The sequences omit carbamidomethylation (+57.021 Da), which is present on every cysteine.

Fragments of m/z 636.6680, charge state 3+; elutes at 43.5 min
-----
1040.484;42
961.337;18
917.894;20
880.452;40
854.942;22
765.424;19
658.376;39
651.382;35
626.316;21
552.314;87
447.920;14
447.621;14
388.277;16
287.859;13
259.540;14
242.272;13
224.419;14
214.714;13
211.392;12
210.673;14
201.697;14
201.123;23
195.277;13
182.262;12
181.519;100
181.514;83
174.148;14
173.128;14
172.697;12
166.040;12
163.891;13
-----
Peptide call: VTDKITPLCDNVYTLR, probability 90%
Modifications: only the fixed ones; Elemental formula: C83H138N22O27S; Monoisotopic mass: 1906.9822 Da; Matched intensity: 38%; Bonds covered: 7 of 15; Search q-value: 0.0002; Taxon: Chlamydomonas reinhardtii; Precursor neutral mass: 1906.982 Da
Marked peaks: 552.314 is y4; 1040.484 is y8; 880.452 is y7; 658.376 is b6; 651.382 is y5; 201.123 is b2; 765.424 is y6; 173.128 is a2

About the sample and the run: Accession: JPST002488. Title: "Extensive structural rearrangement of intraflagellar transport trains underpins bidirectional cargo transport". Species: Chlamydomonas reinhardtii. Conditions of this sample: strain: CC-4422 (dhc1b-3, mt+); genotype: dhc1b-3 temperature-sensitive dynein-2 heavy chain mutant; material: cilia; treatment: 34 °C for 10 hours, in situ DSSO cross-linking; medium: Tris-acetate-phosphate (TAP); extract: DSSO cross-linked peptides, size exclusion chromatography fraction; fraction: SEC C4. Digest: trypsin. These spectra were measured on Orbitrap Eclipse.